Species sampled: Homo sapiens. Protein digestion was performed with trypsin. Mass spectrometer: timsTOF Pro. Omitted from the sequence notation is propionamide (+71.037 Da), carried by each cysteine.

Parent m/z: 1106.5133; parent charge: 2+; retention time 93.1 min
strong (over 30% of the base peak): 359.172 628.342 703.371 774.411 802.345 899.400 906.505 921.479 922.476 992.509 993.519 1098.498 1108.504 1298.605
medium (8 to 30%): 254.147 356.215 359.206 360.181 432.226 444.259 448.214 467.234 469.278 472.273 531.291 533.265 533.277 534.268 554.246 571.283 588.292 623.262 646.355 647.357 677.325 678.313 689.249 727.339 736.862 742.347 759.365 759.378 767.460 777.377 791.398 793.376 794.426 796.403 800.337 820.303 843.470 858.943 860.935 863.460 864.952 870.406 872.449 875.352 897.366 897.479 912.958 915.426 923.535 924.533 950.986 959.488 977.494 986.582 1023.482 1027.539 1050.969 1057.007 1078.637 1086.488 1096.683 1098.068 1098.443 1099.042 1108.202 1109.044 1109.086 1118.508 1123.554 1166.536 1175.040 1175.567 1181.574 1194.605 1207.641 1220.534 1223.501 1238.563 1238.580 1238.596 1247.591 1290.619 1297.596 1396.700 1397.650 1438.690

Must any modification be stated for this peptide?
No modifications to list.

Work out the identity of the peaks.
y6-H2O at 628.34, y8 at 774.41, y7 at 703.37, y10 at 992.51, b3 at 359.17, y9 at 921.48, y5 at 533.27, b8 at 915.43, y12 at 1297.60, y11 at 1123.55, y4 at 432.23, y6 at 646.36, b10 at 1220.53

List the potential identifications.
1. ICALDDNVCMAFAGLTADAR - 99%

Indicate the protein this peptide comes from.
Proteasome subunit alpha type-7 (PSMA7, O14818), residues 62 to 81.

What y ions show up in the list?
y4, y5, y6, y7, y8, y9, y10, y11 and y12.